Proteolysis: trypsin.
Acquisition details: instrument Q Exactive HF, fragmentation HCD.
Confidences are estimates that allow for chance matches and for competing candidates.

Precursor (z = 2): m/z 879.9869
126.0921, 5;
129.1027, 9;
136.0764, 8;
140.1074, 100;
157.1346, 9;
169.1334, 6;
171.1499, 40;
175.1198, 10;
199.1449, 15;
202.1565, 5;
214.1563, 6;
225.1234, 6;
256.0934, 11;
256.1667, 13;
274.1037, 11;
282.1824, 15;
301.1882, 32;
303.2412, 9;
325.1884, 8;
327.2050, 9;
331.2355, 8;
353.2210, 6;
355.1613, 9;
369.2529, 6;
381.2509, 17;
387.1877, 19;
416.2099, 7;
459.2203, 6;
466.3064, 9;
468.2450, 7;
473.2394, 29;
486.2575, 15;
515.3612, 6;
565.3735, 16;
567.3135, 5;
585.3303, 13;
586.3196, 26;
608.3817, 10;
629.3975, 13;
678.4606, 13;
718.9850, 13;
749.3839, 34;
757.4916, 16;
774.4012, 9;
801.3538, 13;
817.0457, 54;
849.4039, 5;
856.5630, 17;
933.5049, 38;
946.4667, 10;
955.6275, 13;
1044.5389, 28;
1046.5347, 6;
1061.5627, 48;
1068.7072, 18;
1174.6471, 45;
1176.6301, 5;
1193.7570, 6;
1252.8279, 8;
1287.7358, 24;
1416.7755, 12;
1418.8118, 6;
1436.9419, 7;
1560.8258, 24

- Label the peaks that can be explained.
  [(301.1882, "y3"), (416.2099, "y4"), (473.2394, "y5"), (586.3196, "y6"), (749.3839, "y7"), (933.5049, "y8"), (1061.5627, "y9"), (1174.6471, "y10"), (1287.7358, "y11"), (1416.7755, "y12"), (1560.8258, "y14"), (199.1449, "b2"), (256.1667, "b3"), (585.3303, "b6"), (129.1027, "y1-H2O"), (1044.5389, "y9-NH3"), (325.1884, "b4-H2O"), (567.3135, "b6-H2O"), (171.1499, "a2"), (256.0934, "internal-GSE-H2O"), (274.1037, "internal-GSE"), (387.1877, "internal-GSEL"), (136.0764, "immonium Y")]

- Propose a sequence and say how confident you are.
  VVGSELIQK(+56.03)YLGDGPK
P(correct): 90%

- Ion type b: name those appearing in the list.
  b2, b3 and b6.

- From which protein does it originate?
  26S proteasome regulatory subunit 4 (PSMC1, P62191), residues 250 to 265.

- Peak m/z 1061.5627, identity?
  The peak at m/z 1061.5627 comes from y9, that is, the last 9 residues (QKYLGDGPK), charge 1+.

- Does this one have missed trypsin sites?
  None present.